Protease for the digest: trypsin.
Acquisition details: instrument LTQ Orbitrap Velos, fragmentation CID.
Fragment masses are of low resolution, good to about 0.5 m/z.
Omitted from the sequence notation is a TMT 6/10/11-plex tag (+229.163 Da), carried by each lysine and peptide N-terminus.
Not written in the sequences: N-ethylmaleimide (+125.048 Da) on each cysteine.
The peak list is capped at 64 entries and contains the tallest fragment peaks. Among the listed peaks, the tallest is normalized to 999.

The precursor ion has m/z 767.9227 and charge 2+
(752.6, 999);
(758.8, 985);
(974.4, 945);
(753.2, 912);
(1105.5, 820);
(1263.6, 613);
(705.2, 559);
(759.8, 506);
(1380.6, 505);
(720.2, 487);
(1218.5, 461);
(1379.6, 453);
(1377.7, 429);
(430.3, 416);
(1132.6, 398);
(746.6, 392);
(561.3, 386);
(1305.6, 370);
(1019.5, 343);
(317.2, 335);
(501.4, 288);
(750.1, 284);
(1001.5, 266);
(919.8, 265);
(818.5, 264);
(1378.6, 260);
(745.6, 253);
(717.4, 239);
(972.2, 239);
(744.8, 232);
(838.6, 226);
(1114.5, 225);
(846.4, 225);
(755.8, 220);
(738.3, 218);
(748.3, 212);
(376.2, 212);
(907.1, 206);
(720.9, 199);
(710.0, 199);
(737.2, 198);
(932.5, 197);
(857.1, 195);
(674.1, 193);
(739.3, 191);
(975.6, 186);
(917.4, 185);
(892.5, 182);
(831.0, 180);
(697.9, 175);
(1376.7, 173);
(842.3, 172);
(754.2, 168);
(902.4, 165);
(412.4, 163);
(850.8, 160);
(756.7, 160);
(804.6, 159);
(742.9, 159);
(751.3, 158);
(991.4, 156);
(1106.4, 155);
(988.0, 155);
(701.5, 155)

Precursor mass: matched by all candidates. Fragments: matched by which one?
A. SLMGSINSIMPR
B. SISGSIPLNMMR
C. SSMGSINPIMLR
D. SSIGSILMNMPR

Candidate A.

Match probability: 99%
Fragment ions: 317.2 = b1; 430.3 = b2; 561.3 = b3; 717.4 = y6; 758.8 = p-H2O++; 818.5 = b6; 917.4 = y8; 932.5 = b7; 974.4 = y9; 975.6 = y9 iso1; 1001.5 = b8-H2O; 1019.5 = b8; 1105.5 = y10; 1106.4 = y10 iso1; 1114.5 = b9-H2O; 1132.6 = b9; 1218.5 = y11; 1263.6 = b10